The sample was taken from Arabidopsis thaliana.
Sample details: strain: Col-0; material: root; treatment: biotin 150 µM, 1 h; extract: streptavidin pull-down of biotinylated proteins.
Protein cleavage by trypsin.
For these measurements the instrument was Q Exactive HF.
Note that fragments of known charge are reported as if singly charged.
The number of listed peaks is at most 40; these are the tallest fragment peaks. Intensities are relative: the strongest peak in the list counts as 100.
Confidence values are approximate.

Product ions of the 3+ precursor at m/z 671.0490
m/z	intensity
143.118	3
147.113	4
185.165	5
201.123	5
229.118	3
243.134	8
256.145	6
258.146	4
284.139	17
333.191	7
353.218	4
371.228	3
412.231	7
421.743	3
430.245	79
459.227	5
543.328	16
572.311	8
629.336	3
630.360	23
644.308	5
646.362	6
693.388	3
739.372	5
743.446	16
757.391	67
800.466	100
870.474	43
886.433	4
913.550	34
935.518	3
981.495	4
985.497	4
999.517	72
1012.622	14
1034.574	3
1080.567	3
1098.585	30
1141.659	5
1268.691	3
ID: IPM(+15.99)TLGQIEVLGISLPWK [near certain]
What each peak is: 147.113 y(1); 333.191 y(2); 430.245 y(3); 543.328 y(4); 630.360 y(5); 743.446 y(6); 800.466 y(7); 913.550 y(8); 1012.622 y(9); 1141.659 y(10); 459.227 b(4); 572.311 b(5); 629.336 b(6); 757.391 b(7); 870.474 b(8); 999.517 b(9); 1098.585 b(10); 1268.691 b(12); 412.231 y(3)-H2O; 693.388 b(7)-CH4SO; 935.518 b(9)-CH4SO; 1080.567 b(10)-H2O; 201.123 int IS; 229.118 int EV; 243.134 int IE; 256.145 int PW-CO; 258.146 int GIS; 284.139 int PW; 371.228 int LGIS; 644.308 int PM(+15.99)TLGQ